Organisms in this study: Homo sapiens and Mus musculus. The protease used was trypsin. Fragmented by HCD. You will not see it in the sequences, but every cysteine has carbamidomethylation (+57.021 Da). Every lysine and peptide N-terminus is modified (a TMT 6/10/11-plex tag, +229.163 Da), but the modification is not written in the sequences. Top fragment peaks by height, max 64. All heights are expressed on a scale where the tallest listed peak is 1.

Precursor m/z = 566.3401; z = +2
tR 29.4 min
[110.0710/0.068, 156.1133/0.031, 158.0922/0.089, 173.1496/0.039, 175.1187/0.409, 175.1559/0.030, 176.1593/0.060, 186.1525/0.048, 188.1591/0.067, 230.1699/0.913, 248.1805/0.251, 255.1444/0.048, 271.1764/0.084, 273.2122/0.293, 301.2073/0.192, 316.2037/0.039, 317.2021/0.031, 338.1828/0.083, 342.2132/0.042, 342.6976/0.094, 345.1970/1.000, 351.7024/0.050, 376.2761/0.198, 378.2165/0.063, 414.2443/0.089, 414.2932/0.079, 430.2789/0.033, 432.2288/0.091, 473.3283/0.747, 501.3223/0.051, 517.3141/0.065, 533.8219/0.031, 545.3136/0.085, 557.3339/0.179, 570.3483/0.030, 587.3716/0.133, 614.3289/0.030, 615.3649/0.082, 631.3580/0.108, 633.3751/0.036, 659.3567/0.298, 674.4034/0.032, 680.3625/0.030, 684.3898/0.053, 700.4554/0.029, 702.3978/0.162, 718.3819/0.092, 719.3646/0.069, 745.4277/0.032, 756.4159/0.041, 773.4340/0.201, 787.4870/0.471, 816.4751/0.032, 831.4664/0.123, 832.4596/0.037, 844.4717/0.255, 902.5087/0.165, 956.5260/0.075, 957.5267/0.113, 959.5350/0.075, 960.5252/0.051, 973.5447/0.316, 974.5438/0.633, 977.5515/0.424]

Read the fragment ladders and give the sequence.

The precursor appears at m/z 566.3401 with charge 2+; its neutral mass is 1130.666 Da.

Series: y; read from: C-terminus; start: water plus a proton (19.018):
y1 175.1187: +156.1009 = R
y? 430.2789: +255.1602 = a gap (could be R + V, in either order)
y? 517.3141: +87.0352 = S
y? 631.3580: +114.0439 = N
y? 718.3819: +87.0239 = S
y? 831.4664: +113.0845 = L/I
Spacing between the final y ion and MH+: 300.21 = A with the terminal +229.16

b ladder as read from the N-terminus, with a proton (1.007) as the base:
b1 301.2073: +300.2000 = A with the terminal +229.16
b2 414.2932: +113.0859 = L/I
b3 501.3223: +87.0291 = S
b4 615.3649: +114.0426 = N
b5 702.3978: +87.0329 = S
b6 773.4340: +71.0362 = A
b7 844.4717: +71.0377 = A
What remains between the final b ion and the whole peptide (MH+, less water)? 269.19 = a gap (could be L/I + R, in either order)

Between the cleavages of b 844.4717 and y 175.1187, by the precursor mass: 113.09 = L/I

The match is ALSNSAAIR (calculated mass 1130.661 Da). Caveat: nothing in these steps tells L from I.

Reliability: 90%
Fragment annotation: y1-NH3 at 158.0922 | y1 at 175.1187 | cleaved tag at 230.1699 | y2-NH3 at 271.1764 | a1 at 273.2122 | b1 at 301.2073 | y3-NH3 at 342.2132 | b2 at 414.2932 | y4 at 430.2789 | a3 at 473.3283 | b3 at 501.3223 | y5 at 517.3141 | prec-H2O^2+ at 557.3339 | a4 at 587.3716 | y6-NH3 at 614.3289 | b4 at 615.3649 | y6 at 631.3580 | a5 at 674.4034 | b5-H2O at 684.3898 | b5 at 702.3978 | y7 at 718.3819 | b6 at 773.4340 | a7 at 816.4751 | y8 at 831.4664 | b7 at 844.4717